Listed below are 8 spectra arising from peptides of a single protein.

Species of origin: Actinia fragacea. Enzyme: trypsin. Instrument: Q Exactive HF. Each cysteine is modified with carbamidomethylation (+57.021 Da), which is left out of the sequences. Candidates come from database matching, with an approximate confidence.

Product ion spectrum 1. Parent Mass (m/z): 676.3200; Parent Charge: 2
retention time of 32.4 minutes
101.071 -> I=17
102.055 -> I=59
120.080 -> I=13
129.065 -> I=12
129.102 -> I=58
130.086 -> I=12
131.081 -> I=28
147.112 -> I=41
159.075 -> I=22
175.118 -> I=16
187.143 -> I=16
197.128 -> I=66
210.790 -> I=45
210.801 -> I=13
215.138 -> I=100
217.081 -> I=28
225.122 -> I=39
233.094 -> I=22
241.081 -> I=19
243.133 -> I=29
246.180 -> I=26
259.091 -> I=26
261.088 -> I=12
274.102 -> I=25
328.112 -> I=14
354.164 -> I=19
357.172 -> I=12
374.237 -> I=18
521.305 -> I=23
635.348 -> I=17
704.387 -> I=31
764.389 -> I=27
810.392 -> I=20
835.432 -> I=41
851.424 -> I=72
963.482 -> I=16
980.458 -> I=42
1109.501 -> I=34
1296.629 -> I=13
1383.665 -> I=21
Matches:
1. ELEESENFQVK 99%
Peak assignments: 147.112 = y(1)+; 246.180 = y(2)+; 374.237 = y(3)+; 521.305 = y(4)+; 635.348 = y(5)+; 764.389 = y(6)+; 851.424 = y(7)+; 980.458 = y(8)+; 1109.501 = y(9)+; 243.133 = b(2)+; 129.102 = y(1)-H2O+; 130.086 = y(1)-NH3+; 225.122 = b(2)-H2O+; 354.164 = b(3)-H2O+; 102.055 = a(1)+; 215.138 = a(2)+; 217.081 = int. ES; 241.081 = int. EE-H2O; 259.091 = int. EE; 101.071 = immonium Q; 120.080 = immonium F

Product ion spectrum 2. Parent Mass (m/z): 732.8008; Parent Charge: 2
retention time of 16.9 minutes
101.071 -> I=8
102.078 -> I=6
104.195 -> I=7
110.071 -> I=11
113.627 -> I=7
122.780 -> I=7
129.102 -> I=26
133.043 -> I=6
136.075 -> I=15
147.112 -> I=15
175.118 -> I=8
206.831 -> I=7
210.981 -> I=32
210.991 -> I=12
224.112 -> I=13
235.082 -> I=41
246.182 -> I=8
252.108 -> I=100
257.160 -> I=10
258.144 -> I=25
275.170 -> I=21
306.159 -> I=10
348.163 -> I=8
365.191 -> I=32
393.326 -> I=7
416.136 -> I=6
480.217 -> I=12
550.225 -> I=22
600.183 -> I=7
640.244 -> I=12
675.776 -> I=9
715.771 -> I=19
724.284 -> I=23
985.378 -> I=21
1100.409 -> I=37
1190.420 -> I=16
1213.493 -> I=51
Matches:
1. NHLDCFQCDQK 99%
Peak assignments: 147.112 = y(1)+; 275.170 = y(2)+; 550.225 = y(4)+; 985.378 = y(7)+; 1100.409 = y(8)+; 1213.493 = y(9)+; 675.776 = y(10)++; 252.108 = b(2)+; 365.191 = b(3)+; 480.217 = b(4)+; 640.244 = b(5)+; 1190.420 = b(9)+; 129.102 = y(1)-H2O+; 257.160 = y(2)-H2O+; 258.144 = y(2)-NH3+; 235.082 = b(2)-NH3+; 348.163 = b(3)-NH3+; 224.112 = a(2)+; 724.284 = precursor-NH3++; 101.071 = immonium Q; 110.071 = immonium H; 133.043 = immonium C(cam)

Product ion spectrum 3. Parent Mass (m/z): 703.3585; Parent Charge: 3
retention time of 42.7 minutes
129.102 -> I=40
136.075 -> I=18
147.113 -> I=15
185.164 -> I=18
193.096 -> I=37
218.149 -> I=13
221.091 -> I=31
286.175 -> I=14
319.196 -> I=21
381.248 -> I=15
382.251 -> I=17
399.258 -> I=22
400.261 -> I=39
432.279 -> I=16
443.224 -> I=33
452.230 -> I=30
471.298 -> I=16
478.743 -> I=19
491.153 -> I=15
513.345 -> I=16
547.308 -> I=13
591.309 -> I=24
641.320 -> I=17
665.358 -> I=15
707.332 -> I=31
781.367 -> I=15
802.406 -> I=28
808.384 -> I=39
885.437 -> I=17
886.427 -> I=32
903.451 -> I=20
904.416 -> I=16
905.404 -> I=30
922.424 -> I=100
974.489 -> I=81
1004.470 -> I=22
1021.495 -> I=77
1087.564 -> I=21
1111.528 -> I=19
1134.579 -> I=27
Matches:
1. GYLKEPNTAIVNTCDLTAK 99%
Peak assignments: 147.113 = y(1)+; 218.149 = y(2)+; 319.196 = y(3)+; 432.279 = y(4)+; 547.308 = y(5)+; 707.332 = y(6)+; 808.384 = y(7)+; 922.424 = y(8)+; 1021.495 = y(9)+; 1134.579 = y(10)+; 221.091 = b(2)+; 591.309 = b(5)+; 802.406 = b(7)+; 903.451 = b(8)+; 452.230 = b(8)++; 974.489 = b(9)+; 1087.564 = b(10)+; 129.102 = y(1)-H2O+; 904.416 = y(8)-H2O+; 905.404 = y(8)-NH3+; 1004.470 = y(9)-NH3+; 885.437 = b(8)-H2O+; 886.427 = b(8)-NH3+; 443.224 = b(8)-H2O++; 478.743 = b(9)-H2O++; 193.096 = a(2)+; 286.175 = int. TAI; 491.153 = int. NTCD; 136.075 = immonium Y

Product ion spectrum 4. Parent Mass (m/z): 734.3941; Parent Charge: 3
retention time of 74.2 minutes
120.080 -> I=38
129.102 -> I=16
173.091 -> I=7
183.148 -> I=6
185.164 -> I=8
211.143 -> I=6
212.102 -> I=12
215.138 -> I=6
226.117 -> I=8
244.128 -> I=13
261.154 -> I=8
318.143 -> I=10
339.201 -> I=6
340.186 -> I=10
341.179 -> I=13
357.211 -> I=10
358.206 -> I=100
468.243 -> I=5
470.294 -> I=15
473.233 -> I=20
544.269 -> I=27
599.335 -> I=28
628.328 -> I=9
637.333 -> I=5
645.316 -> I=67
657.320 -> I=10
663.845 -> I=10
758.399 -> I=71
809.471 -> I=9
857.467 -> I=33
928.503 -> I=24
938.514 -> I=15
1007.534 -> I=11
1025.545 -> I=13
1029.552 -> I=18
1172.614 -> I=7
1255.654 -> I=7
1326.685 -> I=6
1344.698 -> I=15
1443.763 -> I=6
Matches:
1. DKLIEPLESFTAVITADPNK 99%
Peak assignments: 261.154 = y(2)+; 358.206 = y(3)+; 473.233 = y(4)+; 544.269 = y(5)+; 645.316 = y(6)+; 758.399 = y(7)+; 857.467 = y(8)+; 928.503 = y(9)+; 1029.552 = y(10)+; 244.128 = b(2)+; 357.211 = b(3)+; 470.294 = b(4)+; 599.335 = b(5)+; 809.471 = b(7)+; 938.514 = b(8)+; 1025.545 = b(9)+; 1172.614 = b(10)+; 637.333 = b(11)++; 1344.698 = b(12)+; 1443.763 = b(13)+; 129.102 = y(1)-H2O+; 341.179 = y(3)-NH3+; 226.117 = b(2)-H2O+; 339.201 = b(3)-H2O+; 340.186 = b(3)-NH3+; 1007.534 = b(9)-H2O+; 1255.654 = b(11)-H2O+; 628.328 = b(11)-H2O++; 1326.685 = b(12)-H2O+; 663.845 = b(12)-H2O++; 173.091 = int. TA; 183.148 = int. PL-CO; 211.143 = int. PL; 212.102 = int. PN; 215.138 = int. IT; 120.080 = immonium F

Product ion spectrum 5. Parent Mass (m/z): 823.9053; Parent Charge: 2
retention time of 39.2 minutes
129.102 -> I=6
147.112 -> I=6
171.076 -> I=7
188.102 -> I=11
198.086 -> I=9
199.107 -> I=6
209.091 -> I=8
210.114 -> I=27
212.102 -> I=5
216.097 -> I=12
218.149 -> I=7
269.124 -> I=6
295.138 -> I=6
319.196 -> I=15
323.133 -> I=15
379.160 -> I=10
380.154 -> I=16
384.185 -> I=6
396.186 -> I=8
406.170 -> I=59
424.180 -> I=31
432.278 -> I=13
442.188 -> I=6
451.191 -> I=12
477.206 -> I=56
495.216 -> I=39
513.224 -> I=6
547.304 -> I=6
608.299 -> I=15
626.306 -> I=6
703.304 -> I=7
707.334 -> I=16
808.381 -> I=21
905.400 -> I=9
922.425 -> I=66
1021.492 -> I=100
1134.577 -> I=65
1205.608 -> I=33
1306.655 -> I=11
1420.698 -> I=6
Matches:
1. EPNTAIVNTCDLTAK 99%
Peak assignments: 147.112 = y(1)+; 218.149 = y(2)+; 319.196 = y(3)+; 432.278 = y(4)+; 547.304 = y(5)+; 707.334 = y(6)+; 808.381 = y(7)+; 922.425 = y(8)+; 1021.492 = y(9)+; 1134.577 = y(10)+; 1205.608 = y(11)+; 1306.655 = y(12)+; 1420.698 = y(13)+; 442.188 = b(4)+; 513.224 = b(5)+; 626.306 = b(6)+; 129.102 = y(1)-H2O+; 396.186 = y(7)-NH3++; 905.400 = y(8)-NH3+; 209.091 = b(2)-H2O+; 323.133 = b(3)-H2O+; 424.180 = b(4)-H2O+; 495.216 = b(5)-H2O+; 608.299 = b(6)-H2O+; 199.107 = a(2)+; 188.102 = int. NT-CO; 198.086 = int. NT-H2O; 212.102 = int. PN; 216.097 = int. NT; 384.185 = int. PNTA

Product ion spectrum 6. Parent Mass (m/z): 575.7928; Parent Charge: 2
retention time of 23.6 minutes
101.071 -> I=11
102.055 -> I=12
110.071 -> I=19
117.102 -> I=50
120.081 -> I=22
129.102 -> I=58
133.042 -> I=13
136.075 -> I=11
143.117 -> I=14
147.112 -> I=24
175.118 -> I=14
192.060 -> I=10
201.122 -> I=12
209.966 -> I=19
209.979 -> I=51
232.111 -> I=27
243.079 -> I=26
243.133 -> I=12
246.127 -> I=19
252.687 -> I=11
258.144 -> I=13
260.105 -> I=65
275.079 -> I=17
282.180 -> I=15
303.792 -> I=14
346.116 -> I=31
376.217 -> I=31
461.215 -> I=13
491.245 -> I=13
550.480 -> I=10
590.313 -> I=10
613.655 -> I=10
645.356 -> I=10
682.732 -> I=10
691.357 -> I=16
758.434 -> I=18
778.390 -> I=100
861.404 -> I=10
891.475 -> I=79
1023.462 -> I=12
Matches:
1. VCISTVDGTAK 99%
Peak assignments: 147.112 = y(1)+; 376.217 = y(4)+; 491.245 = y(5)+; 246.127 = y(5)++; 590.313 = y(6)+; 691.357 = y(7)+; 778.390 = y(8)+; 891.475 = y(9)+; 260.105 = b(2)+; 129.102 = y(1)-H2O+; 201.122 = y(2)-NH3+; 232.111 = a(2)+; 133.042 = immonium C(cam)

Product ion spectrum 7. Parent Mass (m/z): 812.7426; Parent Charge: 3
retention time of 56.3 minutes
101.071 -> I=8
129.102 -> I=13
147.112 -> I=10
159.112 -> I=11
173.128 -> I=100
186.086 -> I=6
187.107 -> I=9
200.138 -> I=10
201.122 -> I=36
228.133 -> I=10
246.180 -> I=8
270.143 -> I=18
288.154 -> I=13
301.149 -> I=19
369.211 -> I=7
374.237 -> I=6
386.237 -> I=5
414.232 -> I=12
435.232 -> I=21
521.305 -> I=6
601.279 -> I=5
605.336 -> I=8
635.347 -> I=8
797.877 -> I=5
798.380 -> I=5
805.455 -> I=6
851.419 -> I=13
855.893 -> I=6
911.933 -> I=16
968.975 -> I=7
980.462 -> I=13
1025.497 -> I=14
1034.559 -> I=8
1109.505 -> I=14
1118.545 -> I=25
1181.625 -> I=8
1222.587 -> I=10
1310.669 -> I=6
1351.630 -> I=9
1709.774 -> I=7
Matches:
1. TVSVNIIDDKELEESENFQVK 99%
Peak assignments: 147.112 = y(1)+; 246.180 = y(2)+; 374.237 = y(3)+; 521.305 = y(4)+; 635.347 = y(5)+; 851.419 = y(7)+; 980.462 = y(8)+; 1109.505 = y(9)+; 1222.587 = y(10)+; 1351.630 = y(11)+; 797.877 = y(13)++; 1709.774 = y(14)+; 911.933 = y(15)++; 1025.497 = y(17)++; 1118.545 = y(19)++; 201.122 = b(2)+; 288.154 = b(3)+; 129.102 = y(1)-H2O+; 270.143 = b(3)-H2O+; 369.211 = b(4)-H2O+; 1310.669 = b(12)-NH3+; 173.128 = a(2)+; 159.112 = int. VS-CO; 187.107 = int. VS; 200.138 = int. NI-CO; 228.133 = int. NI; 301.149 = int. SVN; 414.232 = int. SVNI; 101.071 = immonium Q; 798.380 = y(13)++ M+1

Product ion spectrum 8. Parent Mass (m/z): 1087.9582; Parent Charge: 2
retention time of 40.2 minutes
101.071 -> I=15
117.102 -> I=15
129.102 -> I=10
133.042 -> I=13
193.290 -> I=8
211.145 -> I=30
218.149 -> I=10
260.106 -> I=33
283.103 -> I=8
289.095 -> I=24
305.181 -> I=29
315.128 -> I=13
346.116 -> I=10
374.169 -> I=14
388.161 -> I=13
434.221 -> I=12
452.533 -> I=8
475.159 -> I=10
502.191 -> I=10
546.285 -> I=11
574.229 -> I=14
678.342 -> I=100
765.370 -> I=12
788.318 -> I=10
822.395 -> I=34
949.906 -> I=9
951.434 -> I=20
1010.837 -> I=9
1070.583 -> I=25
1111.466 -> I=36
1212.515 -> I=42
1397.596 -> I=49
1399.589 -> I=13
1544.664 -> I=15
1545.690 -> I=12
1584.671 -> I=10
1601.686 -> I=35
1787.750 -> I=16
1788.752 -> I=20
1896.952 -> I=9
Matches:
1. VCQGEGFGQTCEGSPFESAK 99%
Peak assignments: 218.149 = y(2)+; 305.181 = y(3)+; 434.221 = y(4)+; 678.342 = y(6)+; 765.370 = y(7)+; 822.395 = y(8)+; 951.434 = y(9)+; 1111.466 = y(10)+; 1212.515 = y(11)+; 1397.596 = y(13)+; 1544.664 = y(14)+; 1601.686 = y(15)+; 1787.750 = y(17)+; 260.106 = b(2)+; 388.161 = b(3)+; 574.229 = b(5)+; 129.102 = y(1)-H2O+; 1584.671 = y(15)-NH3+; 289.095 = int. CQ; 315.128 = int. QGE; 346.116 = int. CQG; 374.169 = int. PFE; 475.159 = int. CQGE; 101.071 = immonium Q; 133.042 = immonium C(cam); 1788.752 = y(17)+ M+1

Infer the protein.
Uncharacterized protein LOC116303960 (LOC116303960, A0A6P8IT64, Actinia tenebrosa).